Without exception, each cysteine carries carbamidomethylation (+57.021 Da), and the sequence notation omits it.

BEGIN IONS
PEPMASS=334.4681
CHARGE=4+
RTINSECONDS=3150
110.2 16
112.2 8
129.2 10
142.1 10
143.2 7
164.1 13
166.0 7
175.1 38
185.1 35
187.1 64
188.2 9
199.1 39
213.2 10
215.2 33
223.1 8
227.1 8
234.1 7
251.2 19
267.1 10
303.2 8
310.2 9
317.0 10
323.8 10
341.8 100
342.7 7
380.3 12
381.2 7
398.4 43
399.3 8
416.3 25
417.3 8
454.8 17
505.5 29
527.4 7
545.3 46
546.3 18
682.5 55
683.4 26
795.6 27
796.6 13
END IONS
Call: VLITLLHELKR
Reliability: high, 99%
Elemental formula: C62H111N17O15
Precursor error: -0.9 ppm
Explained intensity: 60%
Bond coverage: 9 of 10
Peak assignments: y1 (175.1), a2 (185.1), b2 (213.2), y2 (303.2), y5^2+ (341.8), y6^2+ (398.4), y3 (416.3), y3 13C (417.3), y7^2+ (454.8), y8^2+ (505.5), y4-H2O (527.4), y4 (545.3), y4 13C (546.3), y5 (682.5), y5 13C (683.4), y6 (795.6), y6 13C (796.6)

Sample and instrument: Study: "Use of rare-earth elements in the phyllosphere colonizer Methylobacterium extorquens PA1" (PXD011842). The material is from Methylorubrum extorquens PA1. The sample: strain: PA1; material: bacterial cells; setting: in planta (Arabidopsis thaliana phyllosphere). The protease used was trypsin. Spectra were recorded on Orbitrap Fusion using HCD fragmentation. Low-resolution MS/MS; allow 0.5 m/z on fragment masses.